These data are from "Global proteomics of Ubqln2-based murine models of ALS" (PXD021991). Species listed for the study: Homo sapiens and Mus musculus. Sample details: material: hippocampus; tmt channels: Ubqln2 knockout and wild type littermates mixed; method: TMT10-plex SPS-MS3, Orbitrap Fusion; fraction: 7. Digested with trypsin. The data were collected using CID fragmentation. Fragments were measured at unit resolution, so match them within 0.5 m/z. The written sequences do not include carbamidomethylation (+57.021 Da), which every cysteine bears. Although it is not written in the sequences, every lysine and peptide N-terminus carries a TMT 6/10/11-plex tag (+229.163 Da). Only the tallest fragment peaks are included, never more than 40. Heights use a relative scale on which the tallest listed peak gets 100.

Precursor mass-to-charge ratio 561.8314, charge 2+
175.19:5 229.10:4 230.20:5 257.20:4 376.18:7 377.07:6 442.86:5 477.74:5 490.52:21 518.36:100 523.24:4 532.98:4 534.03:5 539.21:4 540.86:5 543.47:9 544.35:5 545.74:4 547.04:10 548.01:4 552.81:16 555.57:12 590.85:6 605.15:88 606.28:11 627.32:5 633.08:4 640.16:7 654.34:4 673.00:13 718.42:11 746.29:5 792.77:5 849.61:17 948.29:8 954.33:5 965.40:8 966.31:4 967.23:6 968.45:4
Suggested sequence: FIDLMVR (99%)
PTMs: only the fixed ones
Elemental formula: C49[13C]4H88N11[15N]O12S
Error: +1.1 ppm
Backbone bonds with an ion: 6 of 6
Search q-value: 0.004
Precursor neutral mass: 1121.648 Da
Termini: one end was not made by the enzyme
Peaks accounted for: 175.19 = y1, 518.36 = y4, 746.29 = y6, 490.52 = b2, 605.15 = b3, 718.42 = b4, 849.61 = b5, 257.20 = y2-NH3, 552.81 = p-H2O(2+), 606.28 = b3 13C